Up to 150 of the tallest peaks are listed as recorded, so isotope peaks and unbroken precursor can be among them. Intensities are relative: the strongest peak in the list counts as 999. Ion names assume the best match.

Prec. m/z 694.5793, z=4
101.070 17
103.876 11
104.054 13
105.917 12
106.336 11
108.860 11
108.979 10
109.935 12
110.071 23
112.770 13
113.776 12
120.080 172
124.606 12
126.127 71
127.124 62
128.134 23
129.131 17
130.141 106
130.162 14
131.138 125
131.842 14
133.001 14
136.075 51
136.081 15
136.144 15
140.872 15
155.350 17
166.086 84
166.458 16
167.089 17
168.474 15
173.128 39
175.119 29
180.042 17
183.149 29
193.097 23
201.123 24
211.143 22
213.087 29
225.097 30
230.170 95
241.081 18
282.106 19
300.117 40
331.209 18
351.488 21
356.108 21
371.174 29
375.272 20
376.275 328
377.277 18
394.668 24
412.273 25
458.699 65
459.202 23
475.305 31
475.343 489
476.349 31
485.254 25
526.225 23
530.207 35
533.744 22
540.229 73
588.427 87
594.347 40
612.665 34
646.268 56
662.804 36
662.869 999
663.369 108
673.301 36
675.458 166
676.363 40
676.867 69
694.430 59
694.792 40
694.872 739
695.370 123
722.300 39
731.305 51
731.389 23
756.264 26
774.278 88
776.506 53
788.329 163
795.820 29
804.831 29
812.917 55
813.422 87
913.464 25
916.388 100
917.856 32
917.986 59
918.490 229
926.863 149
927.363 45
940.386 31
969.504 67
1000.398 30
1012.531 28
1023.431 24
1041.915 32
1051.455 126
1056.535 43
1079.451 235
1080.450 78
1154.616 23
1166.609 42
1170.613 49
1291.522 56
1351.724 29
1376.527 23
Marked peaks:
| m/z | ion |
|---|---|
| 376.275 | y1 +K(+229.16) |
| 475.343 | y2 +V |
| 588.427 | y3 +L |
| 675.458 | y4 +S |
| 776.506 | y5 +T |
| 225.097 | b2 +SH |
| 673.301 | b5 +RYE |
| 788.329 | b6 +D |
| 394.668 | b6^2+ |
| 916.388 | b7 +Q |
| 458.699 | b7^2+ |
| 1079.451 | b8 +Y |
| 540.229 | b8^2+ |
| 1291.522 | b10 +PD |
| 646.268 | b10^2+ |
| 804.831 | b13^2+ +STE |
| 926.863 | b15^2+ +ED |
| 1000.398 | b16^2+ +F |
| 731.305 | b12-H2O^2+ |
| 795.820 | b13-H2O^2+ |
| 917.856 | b15-H2O^2+ |
| 1041.915 | b17-H2O^2+ |
| 1051.455 | a8 |
| 173.128 | internal SL-CO |
| 201.123 | internal SL |
| 213.087 | internal PD |
| 282.106 | internal PDS-H2O |
| 300.117 | internal PDS |
| 530.207 | internal PDSTE |
| 101.070 | immonium Q |
| 110.071 | immonium H |
| 120.080 | immonium F |
| 136.075 | immonium Y |
| 230.170 | whole tag |
| 126.127 | tag reporter |
| 127.124 | tag reporter |
| 128.134 | tag reporter |
| 129.131 | tag reporter |
| 130.141 | tag reporter |
| 131.138 | tag reporter |
| 377.277 | y1 iso1 |
| 459.202 | b7^2+ iso1 |
| 476.349 | y2 iso1 |
| 927.363 | b15^2+ iso1 |
| 1080.450 | b8 iso1 |
Interpretation: SHRYEDQYPDSTEEDFTSLVK(+229.16)
Probability: 99%
Monoisotopic mass: 2774.2874 Da | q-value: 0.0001 | Protein: Secreted phosphoprotein 1 (SPP1, A0ABI7YLQ3) | Protein positions: 159-179 | Observed mass: 2774.288 Da | Order taken from the database: S1-H2, R3-E5, P9-D10, S11-E13, E14-D15

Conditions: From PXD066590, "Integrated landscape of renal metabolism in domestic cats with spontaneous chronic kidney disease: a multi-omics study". The sample was taken from Felis catus. Recorded for this sample: material: kidney medulla. The protease used was trypsin. Spectra from Orbitrap Fusion Lumos.